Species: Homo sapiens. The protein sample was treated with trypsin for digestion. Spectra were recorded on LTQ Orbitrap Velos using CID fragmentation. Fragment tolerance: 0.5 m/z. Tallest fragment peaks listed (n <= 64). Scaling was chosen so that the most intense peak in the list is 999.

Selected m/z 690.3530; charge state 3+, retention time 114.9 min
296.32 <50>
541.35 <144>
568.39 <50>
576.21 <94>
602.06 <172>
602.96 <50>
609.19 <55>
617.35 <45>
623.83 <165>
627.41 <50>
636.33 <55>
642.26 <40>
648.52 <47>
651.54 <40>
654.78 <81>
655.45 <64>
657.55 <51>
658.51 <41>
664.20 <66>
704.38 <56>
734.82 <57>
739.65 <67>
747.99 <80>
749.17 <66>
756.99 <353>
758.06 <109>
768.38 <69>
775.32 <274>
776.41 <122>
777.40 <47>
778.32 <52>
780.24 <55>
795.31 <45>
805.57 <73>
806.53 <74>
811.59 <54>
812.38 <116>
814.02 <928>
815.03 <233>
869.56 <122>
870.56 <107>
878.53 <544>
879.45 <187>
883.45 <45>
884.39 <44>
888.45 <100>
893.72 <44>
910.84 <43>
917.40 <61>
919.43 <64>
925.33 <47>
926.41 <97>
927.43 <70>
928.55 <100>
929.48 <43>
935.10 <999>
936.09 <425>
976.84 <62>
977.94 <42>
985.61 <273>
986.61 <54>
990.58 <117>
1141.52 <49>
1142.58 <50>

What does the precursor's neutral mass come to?
The calculation (m/z − 1.00728) × 3 returns 2068.037 Da.

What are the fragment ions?
576.21 [y4] | 775.32 [y6] | 888.45 [y7] | 602.06 [y10²⁺] | 756.99 [y12²⁺] | 814.02 [y13²⁺] | 878.53 [y14²⁺] | 935.10 [y15²⁺] | 623.83 [y15³⁺] | 985.61 [y16²⁺] | 869.56 [y14-H2O²⁺] | 776.41 [y6+i]

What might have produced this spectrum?
VTLENFYSNLIAQHEER[Label:13C(6)]
Chance of being right: 0.99

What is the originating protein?
Serine/threonine-protein kinase 38 (STK38, Q15208), residues 25 to 41.